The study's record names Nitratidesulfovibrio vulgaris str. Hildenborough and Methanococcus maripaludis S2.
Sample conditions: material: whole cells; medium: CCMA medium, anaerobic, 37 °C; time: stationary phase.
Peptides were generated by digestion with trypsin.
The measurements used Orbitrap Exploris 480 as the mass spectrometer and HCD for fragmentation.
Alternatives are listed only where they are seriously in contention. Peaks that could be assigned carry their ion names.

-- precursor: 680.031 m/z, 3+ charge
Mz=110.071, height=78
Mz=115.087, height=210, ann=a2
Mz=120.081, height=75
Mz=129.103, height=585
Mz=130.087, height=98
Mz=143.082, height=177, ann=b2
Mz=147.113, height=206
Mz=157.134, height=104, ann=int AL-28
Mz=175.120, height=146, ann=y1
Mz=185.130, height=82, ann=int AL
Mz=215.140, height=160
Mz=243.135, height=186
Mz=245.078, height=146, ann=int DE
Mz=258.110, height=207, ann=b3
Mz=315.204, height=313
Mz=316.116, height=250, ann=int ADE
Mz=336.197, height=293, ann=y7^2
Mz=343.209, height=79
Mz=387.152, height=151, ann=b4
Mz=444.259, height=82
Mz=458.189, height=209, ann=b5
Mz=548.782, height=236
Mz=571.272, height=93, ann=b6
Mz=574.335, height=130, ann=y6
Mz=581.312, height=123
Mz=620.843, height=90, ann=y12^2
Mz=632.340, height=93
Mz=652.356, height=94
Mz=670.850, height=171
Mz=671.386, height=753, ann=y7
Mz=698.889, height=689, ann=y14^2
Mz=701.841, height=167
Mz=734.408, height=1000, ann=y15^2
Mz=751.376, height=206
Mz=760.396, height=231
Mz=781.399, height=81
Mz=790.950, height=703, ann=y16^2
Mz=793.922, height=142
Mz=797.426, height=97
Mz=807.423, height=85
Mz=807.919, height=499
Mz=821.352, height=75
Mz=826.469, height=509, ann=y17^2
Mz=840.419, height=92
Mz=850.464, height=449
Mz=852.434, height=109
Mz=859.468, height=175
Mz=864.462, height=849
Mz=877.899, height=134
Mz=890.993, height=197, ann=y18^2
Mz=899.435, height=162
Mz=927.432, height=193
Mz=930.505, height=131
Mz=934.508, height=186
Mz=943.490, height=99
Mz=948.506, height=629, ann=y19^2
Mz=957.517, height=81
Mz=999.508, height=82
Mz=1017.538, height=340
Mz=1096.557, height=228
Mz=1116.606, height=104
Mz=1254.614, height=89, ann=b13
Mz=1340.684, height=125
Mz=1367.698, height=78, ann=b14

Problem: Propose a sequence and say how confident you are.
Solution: AADEALAGVRDGQLPGALASR [99%]

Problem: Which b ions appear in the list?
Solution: b2, b3, b4, b5, b6, b13 and b14.